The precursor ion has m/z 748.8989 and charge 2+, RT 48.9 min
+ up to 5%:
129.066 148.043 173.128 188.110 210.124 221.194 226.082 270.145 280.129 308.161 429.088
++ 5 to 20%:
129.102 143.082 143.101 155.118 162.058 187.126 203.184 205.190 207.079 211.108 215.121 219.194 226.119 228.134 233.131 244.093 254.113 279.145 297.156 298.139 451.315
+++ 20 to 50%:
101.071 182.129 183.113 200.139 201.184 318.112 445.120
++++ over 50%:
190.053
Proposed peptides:
#1 [Acetyl]-M[Oxidation]QVSSLNEVK[iTRAQ8plex] | very likely
Mods: acetylation on the N-terminus, oxidation on M1 and an iTRAQ 8-plex tag on K10
Theoretical neutral mass: 1495.7859 Da
Precursor error: -1.8 ppm
Explained intensity: 38%
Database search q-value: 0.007
From protein: Nucleolar protein 10 (Nol10, Q66H99)
Neutral mass: 1495.783 Da
Order not shown by the fragments: V3-V9
Marked peaks: 101.071 = imm Q, 162.058 = a1, 190.053 = b1, 254.113 = b2-CH4SO, 318.112 = b2, 451.315 = y1

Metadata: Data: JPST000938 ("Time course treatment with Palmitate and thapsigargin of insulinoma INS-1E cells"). Sample species: Rattus rattus. The sample: material: INS-1E insulinoma cells; strain: INS-1E. Digest: trypsin. Acquired on LTQ Orbitrap Velos with HCD.